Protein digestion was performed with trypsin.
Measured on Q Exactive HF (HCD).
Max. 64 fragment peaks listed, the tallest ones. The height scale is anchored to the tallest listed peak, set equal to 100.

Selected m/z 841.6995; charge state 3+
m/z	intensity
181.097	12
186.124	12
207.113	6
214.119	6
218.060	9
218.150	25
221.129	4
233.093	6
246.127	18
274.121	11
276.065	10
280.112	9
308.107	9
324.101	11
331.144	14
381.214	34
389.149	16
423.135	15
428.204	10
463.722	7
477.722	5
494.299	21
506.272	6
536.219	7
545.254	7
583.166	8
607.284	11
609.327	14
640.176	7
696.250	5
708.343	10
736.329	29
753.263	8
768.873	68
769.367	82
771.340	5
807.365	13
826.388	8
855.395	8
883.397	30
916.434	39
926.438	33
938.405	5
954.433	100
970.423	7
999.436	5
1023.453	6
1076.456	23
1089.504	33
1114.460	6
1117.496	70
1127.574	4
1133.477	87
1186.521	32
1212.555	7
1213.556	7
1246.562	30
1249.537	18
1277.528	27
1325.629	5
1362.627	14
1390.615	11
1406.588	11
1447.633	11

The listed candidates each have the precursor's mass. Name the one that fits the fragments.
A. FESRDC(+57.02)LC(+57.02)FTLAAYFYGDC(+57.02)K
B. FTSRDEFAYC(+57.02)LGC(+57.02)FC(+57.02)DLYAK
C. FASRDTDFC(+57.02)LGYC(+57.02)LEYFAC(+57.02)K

B: FTSRDEFAYC(+57.02)LGC(+57.02)FC(+57.02)DLYAK. Tally of matched b and y ions: 0 for A, 18 for B and 0 for C.

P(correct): 99%
Explained peaks: 218.06 -> int GC(+57.02), 218.15 -> y2, 221.13 -> a2, 246.13 -> int C(+57.02)L-CO, 274.12 -> int C(+57.02)L, 276.07 -> int C(+57.02)D, 280.11 -> int C(+57.02)F-CO, 308.11 -> int C(+57.02)F, 324.10 -> int YC(+57.02), 331.14 -> int C(+57.02)LG, 381.21 -> y3, 389.15 -> int C(+57.02)DL, 423.14 -> int FC(+57.02)D, 477.72 -> b8^2, 494.30 -> y4, 536.22 -> int FC(+57.02)DL, 583.17 -> int C(+57.02)FC(+57.02)D, 607.28 -> b5, 609.33 -> y5, 736.33 -> b6, 855.40 -> a7, 883.40 -> b7, 916.43 -> y7, 926.44 -> a8, 954.43 -> b8, 1076.46 -> y8, 1089.50 -> a9, 1117.50 -> b9, 1133.48 -> y9, 1246.56 -> y10, 1249.54 -> a10, 1277.53 -> b10, 1390.62 -> b11, 1406.59 -> y11, 1447.63 -> b12